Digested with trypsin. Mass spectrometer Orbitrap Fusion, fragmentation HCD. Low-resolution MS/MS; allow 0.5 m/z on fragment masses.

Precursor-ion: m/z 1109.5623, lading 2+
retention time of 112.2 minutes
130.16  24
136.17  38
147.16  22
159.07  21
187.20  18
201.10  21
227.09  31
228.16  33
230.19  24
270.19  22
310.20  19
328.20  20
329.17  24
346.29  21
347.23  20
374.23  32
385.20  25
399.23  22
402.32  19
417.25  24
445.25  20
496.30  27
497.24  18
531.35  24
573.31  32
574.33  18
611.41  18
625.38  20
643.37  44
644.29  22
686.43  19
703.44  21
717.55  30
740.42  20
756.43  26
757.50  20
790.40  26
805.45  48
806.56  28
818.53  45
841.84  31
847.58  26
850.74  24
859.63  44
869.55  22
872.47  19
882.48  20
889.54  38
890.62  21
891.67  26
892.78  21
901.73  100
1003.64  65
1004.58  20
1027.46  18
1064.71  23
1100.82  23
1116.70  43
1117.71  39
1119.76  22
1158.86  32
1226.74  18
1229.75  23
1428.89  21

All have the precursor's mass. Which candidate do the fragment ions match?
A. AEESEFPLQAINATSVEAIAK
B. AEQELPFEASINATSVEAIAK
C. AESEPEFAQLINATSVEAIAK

C. The number of matched b and y ions is 13 for A, 10 for B and 15 for C.

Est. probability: 99%
Marked peaks:
  147.16 y1
  402.32 y4
  531.35 y5
  717.55 y7
  818.53 y8
  889.54 y9
  1003.64 y10
  1116.70 y11
  1229.75 y12
  1428.89 y14
  901.73 y17²⁺
  201.10 b2
  417.25 b4
  643.37 b6
  790.40 b7
  130.16 y1-NH3
  872.47 y9-NH3
  270.19 b3-H2O
  399.23 b4-H2O
  496.30 b5-H2O
  625.38 b6-H2O
  1100.82 precursor-H2O²⁺
  644.29 b6 isotope
  890.62 y9 isotope
  1004.58 y10 isotope
  1117.71 y11 isotope